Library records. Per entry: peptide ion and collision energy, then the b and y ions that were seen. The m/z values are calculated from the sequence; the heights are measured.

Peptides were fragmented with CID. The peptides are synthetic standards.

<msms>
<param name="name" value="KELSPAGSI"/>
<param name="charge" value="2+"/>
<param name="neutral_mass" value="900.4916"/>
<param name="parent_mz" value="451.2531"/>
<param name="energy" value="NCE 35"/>
<ions>
  <pt mz="132.102" intensity="11.5" annotation="y1"/>
  <pt mz="219.134" intensity="21.0" annotation="y2"/>
  <pt mz="258.145" intensity="11.9" annotation="b2"/>
  <pt mz="276.155" intensity="14.0" annotation="y3"/>
  <pt mz="278.160" intensity="0.3" annotation="b5 2+"/>
  <pt mz="342.190" intensity="1.5" annotation="b7 2+"/>
  <pt mz="347.193" intensity="5.1" annotation="y4"/>
  <pt mz="371.229" intensity="60.1" annotation="b3"/>
  <pt mz="385.706" intensity="45.6" annotation="b8 2+"/>
  <pt mz="444.245" intensity="72.1" annotation="y5"/>
  <pt mz="458.261" intensity="55.3" annotation="b4"/>
  <pt mz="531.277" intensity="56.9" annotation="y6"/>
  <pt mz="555.314" intensity="6.6" annotation="b5"/>
  <pt mz="626.351" intensity="36.2" annotation="b6"/>
  <pt mz="644.361" intensity="8.2" annotation="y7"/>
  <pt mz="683.372" intensity="38.8" annotation="b7"/>
  <pt mz="770.404" intensity="100.0" annotation="b8"/>
  <pt mz="773.404" intensity="1.1" annotation="y8"/>
</ions>
</msms>

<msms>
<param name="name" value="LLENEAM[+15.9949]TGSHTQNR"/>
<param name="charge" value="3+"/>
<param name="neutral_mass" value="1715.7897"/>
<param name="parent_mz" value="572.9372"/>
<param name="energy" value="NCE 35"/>
<ions>
  <pt mz="175.119" intensity="0.3" annotation="y1"/>
  <pt mz="209.114" intensity="0.2" annotation="y3 2+"/>
  <pt mz="227.175" intensity="34.7" annotation="b2"/>
  <pt mz="289.162" intensity="1.1" annotation="y2"/>
  <pt mz="328.167" intensity="2.4" annotation="y5 2+"/>
  <pt mz="356.218" intensity="9.5" annotation="b3"/>
  <pt mz="371.683" intensity="1.6" annotation="y6 2+"/>
  <pt mz="400.194" intensity="7.9" annotation="y7 2+"/>
  <pt mz="417.220" intensity="1.3" annotation="y3"/>
  <pt mz="450.718" intensity="17.2" annotation="y8 2+"/>
  <pt mz="470.261" intensity="6.8" annotation="b4"/>
  <pt mz="518.268" intensity="3.6" annotation="y4"/>
  <pt mz="524.235" intensity="26.5" annotation="y9 2+"/>
  <pt mz="559.754" intensity="100.0" annotation="y10 2+"/>
  <pt mz="599.304" intensity="11.0" annotation="b5"/>
  <pt mz="600.272" intensity="3.2" annotation="b11 2+"/>
  <pt mz="624.275" intensity="34.5" annotation="y11 2+"/>
  <pt mz="650.796" intensity="0.3" annotation="b12 2+"/>
  <pt mz="655.327" intensity="1.5" annotation="y5"/>
  <pt mz="670.341" intensity="1.8" annotation="b6"/>
  <pt mz="714.825" intensity="1.9" annotation="b13 2+"/>
  <pt mz="742.359" intensity="1.8" annotation="y6"/>
  <pt mz="771.846" intensity="0.9" annotation="b14 2+"/>
  <pt mz="799.381" intensity="3.7" annotation="y7"/>
  <pt mz="817.376" intensity="1.0" annotation="b7"/>
  <pt mz="900.428" intensity="2.4" annotation="y8"/>
  <pt mz="918.424" intensity="0.4" annotation="b8"/>
  <pt mz="975.445" intensity="0.3" annotation="b9"/>
  <pt mz="1047.464" intensity="0.9" annotation="y9"/>
  <pt mz="1062.477" intensity="0.1" annotation="b10"/>
  <pt mz="1118.501" intensity="0.3" annotation="y10"/>
  <pt mz="1247.543" intensity="0.1" annotation="y11"/>
  <pt mz="1300.584" intensity="0.1" annotation="b12"/>
</ions>
</msms>

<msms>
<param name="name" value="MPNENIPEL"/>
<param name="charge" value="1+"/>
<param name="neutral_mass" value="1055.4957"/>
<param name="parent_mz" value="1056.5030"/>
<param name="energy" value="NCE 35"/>
<ions>
  <pt mz="343.143" intensity="0.9" annotation="b3"/>
  <pt mz="358.197" intensity="4.3" annotation="y3"/>
  <pt mz="471.281" intensity="4.6" annotation="y4"/>
  <pt mz="472.186" intensity="4.3" annotation="b4"/>
  <pt mz="585.324" intensity="1.4" annotation="y5"/>
  <pt mz="586.229" intensity="7.7" annotation="b5"/>
  <pt mz="699.313" intensity="100.0" annotation="b6"/>
  <pt mz="714.367" intensity="0.4" annotation="y6"/>
  <pt mz="796.366" intensity="1.2" annotation="b7"/>
  <pt mz="828.410" intensity="0.4" annotation="y7"/>
  <pt mz="925.408" intensity="10.1" annotation="b8"/>
  <pt mz="925.463" intensity="10.1" annotation="y8"/>
</ions>
</msms>

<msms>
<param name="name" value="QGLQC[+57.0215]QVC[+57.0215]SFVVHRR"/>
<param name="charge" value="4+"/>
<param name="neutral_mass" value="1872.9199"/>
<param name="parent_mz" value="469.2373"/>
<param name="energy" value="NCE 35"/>
<ions>
  <pt mz="156.765" intensity="1.0" annotation="y3 3+"/>
  <pt mz="166.114" intensity="0.4" annotation="y2 2+"/>
  <pt mz="175.119" intensity="1.3" annotation="y1"/>
  <pt mz="186.087" intensity="0.6" annotation="b2"/>
  <pt mz="222.810" intensity="1.2" annotation="y5 3+"/>
  <pt mz="284.177" intensity="1.3" annotation="y4 2+"/>
  <pt mz="299.171" intensity="1.9" annotation="b3"/>
  <pt mz="331.220" intensity="0.9" annotation="y2"/>
  <pt mz="354.187" intensity="13.3" annotation="y8 3+"/>
  <pt mz="387.210" intensity="10.9" annotation="y9 3+"/>
  <pt mz="407.246" intensity="3.2" annotation="y6 2+"/>
  <pt mz="427.230" intensity="11.2" annotation="b4"/>
  <pt mz="429.896" intensity="2.6" annotation="y10 3+"/>
  <pt mz="450.762" intensity="36.0" annotation="y7 2+"/>
  <pt mz="483.240" intensity="11.2" annotation="y11 3+"/>
  <pt mz="530.777" intensity="100.0" annotation="y8 2+"/>
  <pt mz="563.621" intensity="6.6" annotation="y13 3+"/>
  <pt mz="580.311" intensity="49.6" annotation="y9 2+"/>
  <pt mz="582.628" intensity="4.0" annotation="y14 3+"/>
  <pt mz="587.261" intensity="4.9" annotation="b5"/>
  <pt mz="644.341" intensity="9.2" annotation="y10 2+"/>
  <pt mz="666.416" intensity="1.1" annotation="y5"/>
  <pt mz="715.319" intensity="16.2" annotation="b6"/>
  <pt mz="724.356" intensity="2.5" annotation="y11 2+"/>
  <pt mz="772.361" intensity="0.6" annotation="b13 2+"/>
  <pt mz="788.385" intensity="0.6" annotation="y12 2+"/>
  <pt mz="813.484" intensity="0.2" annotation="y6"/>
  <pt mz="814.388" intensity="2.2" annotation="b7"/>
  <pt mz="850.411" intensity="0.2" annotation="b14 2+"/>
  <pt mz="873.438" intensity="0.1" annotation="y14 2+"/>
  <pt mz="974.418" intensity="0.1" annotation="b8"/>
  <pt mz="1061.450" intensity="0.1" annotation="b9"/>
</ions>
</msms>

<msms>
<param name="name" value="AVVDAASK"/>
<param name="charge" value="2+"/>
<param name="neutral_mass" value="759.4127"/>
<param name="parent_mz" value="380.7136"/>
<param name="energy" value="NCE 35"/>
<ions>
  <pt mz="147.113" intensity="1.2" annotation="y1"/>
  <pt mz="171.113" intensity="29.1" annotation="b2"/>
  <pt mz="234.145" intensity="1.9" annotation="y2"/>
  <pt mz="246.127" intensity="0.2" annotation="y5 2+"/>
  <pt mz="270.181" intensity="3.7" annotation="b3"/>
  <pt mz="295.661" intensity="4.0" annotation="y6 2+"/>
  <pt mz="305.182" intensity="0.7" annotation="y3"/>
  <pt mz="345.195" intensity="2.3" annotation="y7 2+"/>
  <pt mz="376.219" intensity="0.4" annotation="y4"/>
  <pt mz="385.208" intensity="0.1" annotation="b4"/>
  <pt mz="456.245" intensity="0.7" annotation="b5"/>
  <pt mz="491.246" intensity="10.4" annotation="y5"/>
  <pt mz="527.282" intensity="1.3" annotation="b6"/>
  <pt mz="590.314" intensity="100.0" annotation="y6"/>
  <pt mz="614.314" intensity="1.4" annotation="b7"/>
  <pt mz="689.383" intensity="0.7" annotation="y7"/>
</ions>
</msms>

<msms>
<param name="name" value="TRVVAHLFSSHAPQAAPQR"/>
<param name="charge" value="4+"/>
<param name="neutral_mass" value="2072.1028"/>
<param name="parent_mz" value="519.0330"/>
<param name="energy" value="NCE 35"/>
<ions>
  <pt mz="152.092" intensity="0.1" annotation="y2 2+"/>
  <pt mz="175.119" intensity="2.6" annotation="y1"/>
  <pt mz="179.116" intensity="0.4" annotation="b3 2+"/>
  <pt mz="200.619" intensity="1.4" annotation="y3 2+"/>
  <pt mz="228.650" intensity="0.2" annotation="b4 2+"/>
  <pt mz="236.137" intensity="1.5" annotation="y4 2+"/>
  <pt mz="258.156" intensity="1.0" annotation="b2"/>
  <pt mz="259.829" intensity="0.7" annotation="b7 3+"/>
  <pt mz="264.169" intensity="0.4" annotation="b5 2+"/>
  <pt mz="303.178" intensity="1.2" annotation="y2"/>
  <pt mz="325.842" intensity="0.4" annotation="y9 3+"/>
  <pt mz="332.698" intensity="37.5" annotation="b6 2+"/>
  <pt mz="335.685" intensity="2.2" annotation="y6 2+"/>
  <pt mz="357.224" intensity="0.9" annotation="b3"/>
  <pt mz="384.212" intensity="91.1" annotation="y7 2+"/>
  <pt mz="389.240" intensity="24.1" annotation="b7 2+"/>
  <pt mz="400.230" intensity="20.6" annotation="y3"/>
  <pt mz="412.560" intensity="18.7" annotation="b11 3+"/>
  <pt mz="419.730" intensity="14.5" annotation="y8 2+"/>
  <pt mz="432.886" intensity="0.6" annotation="y12 3+"/>
  <pt mz="436.239" intensity="13.3" annotation="b12 3+"/>
  <pt mz="456.293" intensity="2.1" annotation="b4"/>
  <pt mz="462.774" intensity="7.6" annotation="b8 2+"/>
  <pt mz="470.581" intensity="2.5" annotation="y13 3+"/>
  <pt mz="471.267" intensity="13.9" annotation="y4"/>
  <pt mz="488.260" intensity="3.4" annotation="y9 2+"/>
  <pt mz="506.290" intensity="3.3" annotation="b9 2+"/>
  <pt mz="511.276" intensity="26.6" annotation="b14 3+"/>
  <pt mz="527.330" intensity="12.3" annotation="b5"/>
  <pt mz="531.776" intensity="2.2" annotation="y10 2+"/>
  <pt mz="534.955" intensity="18.6" annotation="b15 3+"/>
  <pt mz="542.305" intensity="29.3" annotation="y5"/>
  <pt mz="549.806" intensity="2.7" annotation="b10 2+"/>
  <pt mz="558.634" intensity="7.1" annotation="b16 3+"/>
  <pt mz="575.292" intensity="15.7" annotation="y11 2+"/>
  <pt mz="618.336" intensity="35.6" annotation="b11 2+"/>
  <pt mz="633.671" intensity="1.4" annotation="b18 3+"/>
  <pt mz="648.826" intensity="56.7" annotation="y12 2+"/>
  <pt mz="653.854" intensity="100.0" annotation="b12 2+"/>
  <pt mz="658.026" intensity="1.6" annotation="y18 3+"/>
  <pt mz="664.389" intensity="15.2" annotation="b6"/>
  <pt mz="670.363" intensity="8.7" annotation="y6"/>
  <pt mz="702.381" intensity="0.9" annotation="b13 2+"/>
  <pt mz="705.368" intensity="30.7" annotation="y13 2+"/>
  <pt mz="766.410" intensity="0.8" annotation="b14 2+"/>
  <pt mz="767.416" intensity="22.9" annotation="y7"/>
  <pt mz="773.897" intensity="0.9" annotation="y14 2+"/>
  <pt mz="777.473" intensity="1.3" annotation="b7"/>
  <pt mz="801.929" intensity="3.7" annotation="b15 2+"/>
  <pt mz="809.416" intensity="0.6" annotation="y15 2+"/>
  <pt mz="837.447" intensity="2.0" annotation="b16 2+"/>
  <pt mz="838.453" intensity="2.7" annotation="y8"/>
  <pt mz="924.541" intensity="1.4" annotation="b8"/>
  <pt mz="975.512" intensity="0.3" annotation="y9"/>
  <pt mz="1011.573" intensity="0.9" annotation="b9"/>
  <pt mz="1062.544" intensity="0.1" annotation="y10"/>
  <pt mz="1098.605" intensity="2.0" annotation="b10"/>
  <pt mz="1149.576" intensity="0.2" annotation="y11"/>
  <pt mz="1235.664" intensity="0.3" annotation="b11"/>
  <pt mz="1306.702" intensity="0.1" annotation="b12"/>
</ions>
</msms>